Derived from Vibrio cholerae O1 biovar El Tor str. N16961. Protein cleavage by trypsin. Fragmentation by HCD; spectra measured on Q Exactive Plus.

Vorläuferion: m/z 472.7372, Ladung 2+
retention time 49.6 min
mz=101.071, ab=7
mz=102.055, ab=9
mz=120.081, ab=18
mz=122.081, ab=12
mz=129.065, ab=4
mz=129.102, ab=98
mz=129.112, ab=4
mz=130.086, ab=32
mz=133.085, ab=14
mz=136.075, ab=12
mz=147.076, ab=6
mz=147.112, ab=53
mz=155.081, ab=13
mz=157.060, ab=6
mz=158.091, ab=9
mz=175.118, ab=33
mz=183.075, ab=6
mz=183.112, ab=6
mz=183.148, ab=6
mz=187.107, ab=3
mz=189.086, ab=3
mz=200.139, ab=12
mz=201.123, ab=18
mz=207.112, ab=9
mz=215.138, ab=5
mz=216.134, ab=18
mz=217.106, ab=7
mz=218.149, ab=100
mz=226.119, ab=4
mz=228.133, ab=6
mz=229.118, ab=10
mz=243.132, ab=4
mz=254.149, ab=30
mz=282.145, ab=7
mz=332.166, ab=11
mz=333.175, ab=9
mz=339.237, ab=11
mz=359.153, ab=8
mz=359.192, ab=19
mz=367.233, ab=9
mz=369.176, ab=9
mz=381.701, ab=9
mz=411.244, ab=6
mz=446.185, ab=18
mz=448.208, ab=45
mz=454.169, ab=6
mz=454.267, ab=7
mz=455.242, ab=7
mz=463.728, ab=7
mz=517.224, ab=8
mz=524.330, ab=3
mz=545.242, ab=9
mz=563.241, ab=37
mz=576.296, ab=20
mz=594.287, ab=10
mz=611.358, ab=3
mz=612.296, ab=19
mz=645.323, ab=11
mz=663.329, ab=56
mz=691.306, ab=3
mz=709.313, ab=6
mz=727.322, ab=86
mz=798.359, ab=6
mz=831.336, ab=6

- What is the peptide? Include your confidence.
  [Gln->pyro-Glu]-QAVSKDDAK, probability 99%

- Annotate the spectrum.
  101.071 → imm Q
129.102 → y1-H2O
130.086 → y1-NH3
147.112 → y1
155.081 → a2
183.075 → b2
187.107 → internal-VS
200.139 → y2-H2O
201.123 → y2-NH3
216.134 → internal-SK
218.149 → y2
254.149 → a3
282.145 → b3
332.166 → y6++
333.175 → y3
359.153 → internal-KDD
369.176 → b4
381.701 → y7++
446.185 → internal-SKDD
463.728 → parent-H2O++
576.296 → y5
594.287 → b6-H2O
612.296 → b6
645.323 → y6-H2O
663.329 → y6
709.313 → b7-H2O
727.322 → b7
798.359 → b8

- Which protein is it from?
  PTS system, trehalose-specific IIBC component (VC_0910, Q9KTJ2), residues 89 to 97.